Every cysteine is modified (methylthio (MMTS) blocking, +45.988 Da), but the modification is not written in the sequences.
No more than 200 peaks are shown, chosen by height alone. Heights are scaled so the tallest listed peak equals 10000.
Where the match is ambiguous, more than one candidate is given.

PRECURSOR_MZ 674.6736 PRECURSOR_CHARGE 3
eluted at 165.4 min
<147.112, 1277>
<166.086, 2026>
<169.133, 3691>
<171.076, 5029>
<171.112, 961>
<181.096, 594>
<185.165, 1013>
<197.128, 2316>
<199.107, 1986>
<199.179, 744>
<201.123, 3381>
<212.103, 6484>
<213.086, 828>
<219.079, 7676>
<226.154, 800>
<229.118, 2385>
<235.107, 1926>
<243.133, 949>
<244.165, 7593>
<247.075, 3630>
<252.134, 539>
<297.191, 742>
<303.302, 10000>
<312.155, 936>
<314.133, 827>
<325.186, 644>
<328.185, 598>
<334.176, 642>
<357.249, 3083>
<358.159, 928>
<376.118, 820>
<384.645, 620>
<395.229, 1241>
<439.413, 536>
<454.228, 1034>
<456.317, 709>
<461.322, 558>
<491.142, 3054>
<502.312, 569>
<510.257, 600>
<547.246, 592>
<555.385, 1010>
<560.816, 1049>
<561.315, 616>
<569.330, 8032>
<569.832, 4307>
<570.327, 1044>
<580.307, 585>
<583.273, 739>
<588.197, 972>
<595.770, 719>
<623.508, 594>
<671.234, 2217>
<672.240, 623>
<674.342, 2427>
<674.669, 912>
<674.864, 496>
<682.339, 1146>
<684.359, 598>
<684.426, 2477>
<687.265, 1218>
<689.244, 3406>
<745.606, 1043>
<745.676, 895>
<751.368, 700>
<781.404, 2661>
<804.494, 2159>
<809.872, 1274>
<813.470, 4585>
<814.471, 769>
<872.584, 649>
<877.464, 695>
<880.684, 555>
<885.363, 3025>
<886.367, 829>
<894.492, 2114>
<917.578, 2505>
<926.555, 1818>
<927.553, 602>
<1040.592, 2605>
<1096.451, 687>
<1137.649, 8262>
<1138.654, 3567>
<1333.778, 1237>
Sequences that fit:
1) DMEDPTPVPNIEEVVLPK (prob. 99%)
Calculated monoisotopic mass: 2021.0027 Da
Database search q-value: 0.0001
Protein: SWI/SNF complex subunit SMARCC1 (Smarcc1, P97496)
Residues: 369-386
Measured neutral mass: 2020.999 Da
Marked peaks: 147.11: y1 | 169.13: internal-PV-CO | 171.11: internal-PT-CO | 181.10: internal-PT-H2O | 197.13: internal-PV | 199.11: internal-PT | 201.12: internal-EV-CO | 212.10: internal-PN | 213.09: internal-DP | 219.08: a2 | 226.15: y2-H2O | 229.12: internal-EV | 243.13: internal-IE | 244.17: y2 | 247.08: b2 | 314.13: internal-DPT | 325.19: internal-PNI | 328.19: internal-EVV | 357.25: y3 | 358.16: internal-EEV | 376.12: b3 | 395.23: internal-PTPV | 454.23: internal-PNIE | 456.32: y4 | 491.14: b4 | 555.39: y5 | 560.82: y10-NH3++ | 561.32: y10-NH3++ M+1 | 569.33: y10++ | 569.83: y10++ M+1 | 583.27: internal-PNIEE | 588.20: b5 | 671.23: b6-H2O | 672.24: b6-H2O M+1 | 674.67: p+++ | 682.34: internal-PNIEEV | 684.43: y6 | 689.24: b6 | 813.47: y7 | 814.47: y7 M+1 | 885.36: b8 | 886.37: b8 M+1 | 926.56: y8 | 927.55: y8 M+1 | 1040.59: y9 | 1096.45: b10 | 1137.65: y10 | 1138.65: y10 M+1 | 1333.78: y12

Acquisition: Species of origin: Mus musculus. Conditions of this sample: strain: TSGFP trophoblast stem cell line; material: trophoblast stem cells; genotype: Tbl1x-3xFlag overexpression; treatment: PD0325901; dose: 3 µM; extract: anti-FLAG co-immunoprecipitation of nuclear extract, on-bead digest; method: Q Exactive HF. For digestion, trypsin was used. Fragmentation = HCD.